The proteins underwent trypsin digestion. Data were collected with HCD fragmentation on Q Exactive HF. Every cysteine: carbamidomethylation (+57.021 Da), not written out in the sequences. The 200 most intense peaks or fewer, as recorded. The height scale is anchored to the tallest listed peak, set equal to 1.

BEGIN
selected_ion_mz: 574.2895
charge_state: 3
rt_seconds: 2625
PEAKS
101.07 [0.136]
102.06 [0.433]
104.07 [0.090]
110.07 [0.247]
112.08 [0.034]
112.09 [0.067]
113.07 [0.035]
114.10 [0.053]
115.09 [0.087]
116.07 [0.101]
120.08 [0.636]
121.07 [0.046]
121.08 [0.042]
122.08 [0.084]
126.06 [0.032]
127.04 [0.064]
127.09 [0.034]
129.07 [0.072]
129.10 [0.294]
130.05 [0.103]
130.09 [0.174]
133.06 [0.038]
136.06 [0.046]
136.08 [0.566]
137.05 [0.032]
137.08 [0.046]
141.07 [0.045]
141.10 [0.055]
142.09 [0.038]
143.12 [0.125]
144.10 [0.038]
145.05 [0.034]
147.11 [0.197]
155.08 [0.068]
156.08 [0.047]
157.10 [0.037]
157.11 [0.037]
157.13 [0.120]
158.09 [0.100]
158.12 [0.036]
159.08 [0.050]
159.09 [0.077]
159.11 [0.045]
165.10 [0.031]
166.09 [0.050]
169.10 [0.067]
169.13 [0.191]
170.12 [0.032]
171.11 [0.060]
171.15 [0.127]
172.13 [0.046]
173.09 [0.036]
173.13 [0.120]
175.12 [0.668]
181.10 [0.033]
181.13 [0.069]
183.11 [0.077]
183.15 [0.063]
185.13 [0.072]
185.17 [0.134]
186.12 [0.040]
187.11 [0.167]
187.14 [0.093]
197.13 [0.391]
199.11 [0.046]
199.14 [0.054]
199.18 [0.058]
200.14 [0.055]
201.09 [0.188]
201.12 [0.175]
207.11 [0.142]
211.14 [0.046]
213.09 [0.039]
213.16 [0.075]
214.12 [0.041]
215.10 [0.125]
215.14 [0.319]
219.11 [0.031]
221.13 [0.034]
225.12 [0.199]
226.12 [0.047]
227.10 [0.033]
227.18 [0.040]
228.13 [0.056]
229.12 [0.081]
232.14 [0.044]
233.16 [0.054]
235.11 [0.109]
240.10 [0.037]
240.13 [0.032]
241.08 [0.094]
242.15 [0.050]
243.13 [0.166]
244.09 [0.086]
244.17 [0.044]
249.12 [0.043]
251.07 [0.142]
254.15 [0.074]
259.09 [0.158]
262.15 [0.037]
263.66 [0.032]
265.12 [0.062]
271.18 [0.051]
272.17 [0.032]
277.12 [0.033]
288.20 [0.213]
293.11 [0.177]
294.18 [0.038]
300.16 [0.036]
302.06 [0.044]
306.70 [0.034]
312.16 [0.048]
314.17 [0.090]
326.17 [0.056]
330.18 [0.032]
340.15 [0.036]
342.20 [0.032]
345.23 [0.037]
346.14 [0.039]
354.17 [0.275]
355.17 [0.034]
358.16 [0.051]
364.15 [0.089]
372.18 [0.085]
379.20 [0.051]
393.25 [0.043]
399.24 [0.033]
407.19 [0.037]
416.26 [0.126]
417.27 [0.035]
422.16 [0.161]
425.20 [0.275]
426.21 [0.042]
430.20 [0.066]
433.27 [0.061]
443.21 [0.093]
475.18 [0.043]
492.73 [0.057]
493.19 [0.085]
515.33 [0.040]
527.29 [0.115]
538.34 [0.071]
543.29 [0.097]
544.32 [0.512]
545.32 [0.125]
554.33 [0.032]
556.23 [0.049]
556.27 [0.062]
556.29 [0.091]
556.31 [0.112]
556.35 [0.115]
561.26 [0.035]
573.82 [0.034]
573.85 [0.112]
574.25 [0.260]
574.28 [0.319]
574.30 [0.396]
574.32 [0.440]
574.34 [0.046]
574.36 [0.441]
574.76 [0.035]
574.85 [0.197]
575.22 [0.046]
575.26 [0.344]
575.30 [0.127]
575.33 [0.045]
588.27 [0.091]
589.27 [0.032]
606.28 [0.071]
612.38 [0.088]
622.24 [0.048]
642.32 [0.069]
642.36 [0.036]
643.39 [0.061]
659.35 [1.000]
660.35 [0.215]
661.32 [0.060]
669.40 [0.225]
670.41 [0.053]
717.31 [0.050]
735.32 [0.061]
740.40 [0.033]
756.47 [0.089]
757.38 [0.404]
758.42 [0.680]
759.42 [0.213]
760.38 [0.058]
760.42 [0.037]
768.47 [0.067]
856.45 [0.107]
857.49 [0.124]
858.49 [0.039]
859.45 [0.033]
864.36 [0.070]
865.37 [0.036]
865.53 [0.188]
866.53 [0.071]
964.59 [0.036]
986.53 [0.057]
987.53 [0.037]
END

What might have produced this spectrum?
ELEAYQ(deam)Q(deam)VVDQQLR
Confidence: firm, 98%

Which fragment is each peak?
175.12 = y1+; 288.20 = y2+; 416.26 = y3+; 544.32 = y4+; 659.35 = y5+; 330.18 = y5++; 758.42 = y6+; 857.49 = y7+; 986.53 = y8+; 243.13 = b2+; 372.18 = b3+; 443.21 = b4+; 606.28 = b5+; 735.32 = b6+; 864.36 = b7+; 157.11 = y1-H2O+; 158.09 = y1-NH3+; 271.18 = y2-NH3+; 399.24 = y3-NH3+; 527.29 = y4-NH3+; 642.32 = y5-NH3+; 740.40 = y6-H2O+; 225.12 = b2-H2O+; 354.17 = b3-H2O+; 425.20 = b4-H2O+; 588.27 = b5-H2O+; 717.31 = b6-H2O+; 102.06 = a1+; 215.14 = a2+; 171.15 = int(VV-CO); 173.09 = int(EA-CO); 187.11 = int(VD-CO); 199.14 = int(VV); 201.09 = int(EA); 201.12 = int(Q(deam)V-CO); 207.11 = int(AY-CO); 215.10 = int(VD); 229.12 = int(Q(deam)V); 235.11 = int(AY); 242.15 = int(QL); 244.09 = int(DQ); 259.09 = int(Q(deam)Q(deam)); 265.12 = int(YQ(deam)-CO); 293.11 = int(YQ(deam)); 314.17 = int(LEA); 346.14 = int(EAY-H2O); 358.16 = int(Q(deam)Q(deam)V); 364.15 = int(EAY); 422.16 = int(YQ(deam)Q(deam)); 493.19 = int(EAYQ(deam)); 101.07 = imm Q; 112.09 = imm R-NH3; 136.08 = imm Y; 137.08 = imm Y iso1; 355.17 = b3-H2O+ iso1; 417.27 = y3+ iso1; 426.21 = b4-H2O+ iso1; 545.32 = y4+ iso1; 589.27 = b5-H2O+ iso1; 660.35 = y5+ iso1; 759.42 = y6+ iso1; 760.42 = y6+ iso2; 858.49 = y7+ iso1; 865.37 = b7+ iso1; 987.53 = y8+ iso1

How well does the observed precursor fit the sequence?
Expected m/z 574.2845; deviation +8.8 ppm.

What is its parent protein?
High molecular weight glutenin subunit 1Bx protein (Glu-B1-1, V9TQ99, Triticum aestivum), residues 39 to 52 (other genes whose proteins hold it: 2).

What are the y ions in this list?
y1, y2, y3, y4, y5, y6, y7 and y8.